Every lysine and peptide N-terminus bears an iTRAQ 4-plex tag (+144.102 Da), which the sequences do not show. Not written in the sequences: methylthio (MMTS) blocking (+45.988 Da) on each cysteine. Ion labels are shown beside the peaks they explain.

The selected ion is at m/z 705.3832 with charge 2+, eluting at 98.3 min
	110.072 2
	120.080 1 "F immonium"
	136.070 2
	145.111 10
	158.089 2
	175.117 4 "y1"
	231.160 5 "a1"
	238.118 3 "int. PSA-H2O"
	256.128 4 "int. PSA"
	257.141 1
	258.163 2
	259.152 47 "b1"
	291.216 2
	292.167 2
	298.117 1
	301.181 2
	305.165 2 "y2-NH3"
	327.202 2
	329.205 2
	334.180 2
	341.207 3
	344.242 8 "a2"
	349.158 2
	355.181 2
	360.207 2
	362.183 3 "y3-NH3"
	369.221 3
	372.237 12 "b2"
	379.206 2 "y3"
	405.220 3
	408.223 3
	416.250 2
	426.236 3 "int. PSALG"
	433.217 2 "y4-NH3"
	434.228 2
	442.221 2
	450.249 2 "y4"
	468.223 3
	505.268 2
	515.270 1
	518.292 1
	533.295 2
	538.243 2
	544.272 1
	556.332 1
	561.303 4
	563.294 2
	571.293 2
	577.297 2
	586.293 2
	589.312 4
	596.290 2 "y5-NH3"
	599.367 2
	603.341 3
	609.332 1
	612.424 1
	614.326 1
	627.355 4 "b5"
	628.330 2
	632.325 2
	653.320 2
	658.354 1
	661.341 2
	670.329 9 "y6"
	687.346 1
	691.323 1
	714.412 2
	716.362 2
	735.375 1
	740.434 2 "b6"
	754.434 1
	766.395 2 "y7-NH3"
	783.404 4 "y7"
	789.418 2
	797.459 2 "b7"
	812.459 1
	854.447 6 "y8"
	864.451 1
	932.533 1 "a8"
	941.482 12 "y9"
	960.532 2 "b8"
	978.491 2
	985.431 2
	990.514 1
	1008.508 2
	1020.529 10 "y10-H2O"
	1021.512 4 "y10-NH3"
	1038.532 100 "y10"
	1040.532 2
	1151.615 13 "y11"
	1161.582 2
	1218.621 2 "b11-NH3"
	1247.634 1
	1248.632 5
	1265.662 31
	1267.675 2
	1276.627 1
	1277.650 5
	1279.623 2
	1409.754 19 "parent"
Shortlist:
- NIPSALGYAGFR 0.99
Monoisotopic mass: 1408.7585 Da | Share of listed intensity explained: 63% | Bond coverage: 10 of 11 | From protein: Glucans biosynthesis protein G (DN052_02200, A0A2W1KJE1) | Position in protein: 134-145 | Taxon: Acidithiobacillus ferrooxidans | Neutral mass: 1408.752 Da

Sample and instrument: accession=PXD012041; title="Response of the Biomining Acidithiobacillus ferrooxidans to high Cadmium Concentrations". Sample from Acidithiobacillus ferrooxidans ATCC 53993. Experimental condition: strain: ATCC 53993; material: cells; itraq mix: control (114), adapted to 100 mM CdSO4 (115), 60 min shock in 75 mM CdSO4 (116). Cleavage enzyme: trypsin. Run on TripleTOF 5600.